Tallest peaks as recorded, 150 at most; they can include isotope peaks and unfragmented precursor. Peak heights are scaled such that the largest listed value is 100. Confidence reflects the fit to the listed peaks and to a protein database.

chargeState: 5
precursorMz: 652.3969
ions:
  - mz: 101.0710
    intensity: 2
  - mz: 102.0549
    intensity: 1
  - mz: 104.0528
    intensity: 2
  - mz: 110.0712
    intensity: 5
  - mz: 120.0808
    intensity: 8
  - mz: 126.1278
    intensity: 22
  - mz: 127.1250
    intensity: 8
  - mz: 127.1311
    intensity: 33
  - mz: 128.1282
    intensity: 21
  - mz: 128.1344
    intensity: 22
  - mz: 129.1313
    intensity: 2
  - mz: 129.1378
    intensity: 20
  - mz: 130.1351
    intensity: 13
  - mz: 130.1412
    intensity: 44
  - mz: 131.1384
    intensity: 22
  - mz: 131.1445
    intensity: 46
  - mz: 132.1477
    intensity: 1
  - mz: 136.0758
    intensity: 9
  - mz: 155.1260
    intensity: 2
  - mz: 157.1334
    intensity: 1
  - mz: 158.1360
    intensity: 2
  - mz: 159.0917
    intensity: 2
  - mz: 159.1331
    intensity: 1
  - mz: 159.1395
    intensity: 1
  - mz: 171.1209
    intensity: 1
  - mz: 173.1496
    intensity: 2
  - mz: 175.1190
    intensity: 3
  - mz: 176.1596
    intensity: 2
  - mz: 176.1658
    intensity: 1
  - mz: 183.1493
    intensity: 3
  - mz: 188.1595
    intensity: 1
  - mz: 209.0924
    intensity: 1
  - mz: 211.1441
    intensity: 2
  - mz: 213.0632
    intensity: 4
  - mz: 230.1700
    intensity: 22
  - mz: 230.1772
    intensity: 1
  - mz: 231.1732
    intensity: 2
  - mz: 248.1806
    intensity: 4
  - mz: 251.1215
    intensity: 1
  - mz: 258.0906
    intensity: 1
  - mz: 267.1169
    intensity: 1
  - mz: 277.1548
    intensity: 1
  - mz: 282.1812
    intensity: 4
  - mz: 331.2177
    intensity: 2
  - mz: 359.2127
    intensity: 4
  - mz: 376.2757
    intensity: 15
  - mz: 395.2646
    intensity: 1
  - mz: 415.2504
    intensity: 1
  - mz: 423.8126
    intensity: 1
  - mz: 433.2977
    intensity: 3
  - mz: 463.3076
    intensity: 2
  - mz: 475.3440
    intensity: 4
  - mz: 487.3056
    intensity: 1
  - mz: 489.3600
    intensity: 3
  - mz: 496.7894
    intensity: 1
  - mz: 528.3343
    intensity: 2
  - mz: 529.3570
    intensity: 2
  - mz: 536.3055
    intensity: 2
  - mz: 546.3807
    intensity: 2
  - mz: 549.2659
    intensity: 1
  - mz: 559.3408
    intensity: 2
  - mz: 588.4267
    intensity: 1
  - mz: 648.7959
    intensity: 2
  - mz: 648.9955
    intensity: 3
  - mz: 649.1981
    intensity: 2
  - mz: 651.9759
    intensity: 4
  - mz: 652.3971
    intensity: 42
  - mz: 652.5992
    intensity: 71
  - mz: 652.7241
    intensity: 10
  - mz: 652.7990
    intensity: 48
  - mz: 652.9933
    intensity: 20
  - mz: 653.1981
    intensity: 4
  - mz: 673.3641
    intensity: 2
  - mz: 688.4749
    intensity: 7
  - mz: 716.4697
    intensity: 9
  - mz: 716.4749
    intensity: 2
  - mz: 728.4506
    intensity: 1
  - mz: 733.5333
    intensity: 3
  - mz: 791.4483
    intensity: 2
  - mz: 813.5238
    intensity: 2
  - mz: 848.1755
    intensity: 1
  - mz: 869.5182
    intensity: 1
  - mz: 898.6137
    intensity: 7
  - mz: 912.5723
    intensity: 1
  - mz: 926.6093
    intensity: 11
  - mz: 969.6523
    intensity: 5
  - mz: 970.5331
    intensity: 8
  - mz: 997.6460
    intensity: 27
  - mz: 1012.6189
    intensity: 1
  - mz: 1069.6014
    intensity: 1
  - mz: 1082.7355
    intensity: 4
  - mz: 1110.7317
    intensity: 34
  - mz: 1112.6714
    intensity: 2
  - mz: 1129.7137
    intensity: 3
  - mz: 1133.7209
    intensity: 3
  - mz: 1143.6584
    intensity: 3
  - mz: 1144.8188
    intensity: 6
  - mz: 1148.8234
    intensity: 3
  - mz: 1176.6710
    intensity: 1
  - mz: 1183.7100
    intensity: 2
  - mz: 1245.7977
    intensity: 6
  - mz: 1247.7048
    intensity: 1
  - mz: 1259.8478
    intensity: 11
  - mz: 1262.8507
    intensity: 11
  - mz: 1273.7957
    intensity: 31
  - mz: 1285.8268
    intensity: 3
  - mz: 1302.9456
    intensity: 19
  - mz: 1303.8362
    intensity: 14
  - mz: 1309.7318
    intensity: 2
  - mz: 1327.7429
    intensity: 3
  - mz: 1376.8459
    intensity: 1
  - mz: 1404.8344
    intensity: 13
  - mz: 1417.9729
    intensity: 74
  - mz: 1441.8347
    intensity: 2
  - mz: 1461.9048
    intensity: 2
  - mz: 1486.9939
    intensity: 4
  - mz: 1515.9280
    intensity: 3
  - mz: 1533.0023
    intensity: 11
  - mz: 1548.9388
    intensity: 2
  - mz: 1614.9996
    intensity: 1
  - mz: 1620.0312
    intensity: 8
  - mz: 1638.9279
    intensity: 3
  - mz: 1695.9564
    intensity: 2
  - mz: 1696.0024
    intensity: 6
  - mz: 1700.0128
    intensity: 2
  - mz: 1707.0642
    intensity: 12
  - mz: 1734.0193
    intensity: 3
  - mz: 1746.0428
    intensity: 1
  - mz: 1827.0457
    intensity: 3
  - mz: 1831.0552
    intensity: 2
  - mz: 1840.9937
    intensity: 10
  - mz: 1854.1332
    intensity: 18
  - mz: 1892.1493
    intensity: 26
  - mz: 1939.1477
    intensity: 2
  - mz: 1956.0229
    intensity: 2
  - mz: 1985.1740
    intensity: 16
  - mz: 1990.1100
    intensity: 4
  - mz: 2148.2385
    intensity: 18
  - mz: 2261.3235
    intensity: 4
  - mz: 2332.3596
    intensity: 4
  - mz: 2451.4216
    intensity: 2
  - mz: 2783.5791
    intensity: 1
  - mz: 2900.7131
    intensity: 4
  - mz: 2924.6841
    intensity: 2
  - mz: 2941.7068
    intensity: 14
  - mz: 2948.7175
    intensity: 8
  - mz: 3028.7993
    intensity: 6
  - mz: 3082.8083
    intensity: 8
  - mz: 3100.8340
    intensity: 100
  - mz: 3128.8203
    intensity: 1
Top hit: (tmt)-EK(tmt)PLALYMFSSN(deam)DK(tmt)VIK(tmt)K(tmt) (prob. 0.98)
Calculated mass: 3256.9483 Da | Cleavages seen: 16 of 17 | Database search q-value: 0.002 | Protein match: Aldehyde dehydrogenase, dimeric NADP-preferring (ALDH3A1, P30838) | Protein positions: 359-376 | Organism: Homo sapiens | Stretches of unproven order: K14-V15
Fragment annotation: 102.0549: imm. E, 104.0528: imm. M, 120.0808: imm. F, 126.1278: tag reporter, 127.1250: tag reporter, 127.1311: tag reporter, 128.1282: tag reporter, 128.1344: tag reporter, 129.1313: tag reporter, 129.1378: tag reporter, 130.1351: tag reporter, 130.1412: tag reporter, 131.1384: tag reporter, 131.1445: tag reporter, 132.1477: tag reporter iso1, 136.0758: imm. Y, 183.1493: int. PL-CO, 211.1441: int. PL, 230.1700: intact tag, 231.1732: intact tag iso1, 277.1548: int. LY, 282.1812: int. PLA, 331.2177: a1, 359.2127: b1, 376.2757: y1, 395.2646: int. PLAL, 423.8126: y3++, 648.7959: parent-H2O^5, 648.9955: parent-NH3^5, 649.1981: parent-NH3^5 iso1, 652.3971: parent^5, 652.5992: parent^5 iso1, 652.7990: parent^5 iso2, 688.4749: a2, 716.4697: b2, 733.5333: y2, 813.5238: b3, 848.1755: y16+++, 898.6137: a4, 926.6093: b4, 969.6523: a5, 997.6460: b5, 1082.7355: a6, 1110.7317: b6, 1245.7977: a7, 1273.7957: b7, 1302.9456: y5, 1376.8459: a8, 1404.8344: b8, 1417.9729: y6, 1533.0023: y7, 1620.0312: y8, 1638.9279: b10, 1707.0642: y9, 1840.9937: b12, 1854.1332: y10, 1956.0229: b13, 1985.1740: y11, 2148.2385: y12, 2261.3235: y13, 2332.3596: y14

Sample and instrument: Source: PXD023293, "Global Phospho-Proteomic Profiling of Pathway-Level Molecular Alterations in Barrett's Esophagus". Organism(s): Homo sapiens. Sample details: material: esophageal biopsy; multiplexed: Barrett's esophagus, paired adjacent normal and non-Barrett's control biopsies. Proteins were proteolysed with trypsin. What were the spectra measured on? Q Exactive HF-X. Processing: isotope clusters collapsed and converted to charge 1; other peaks left as measured.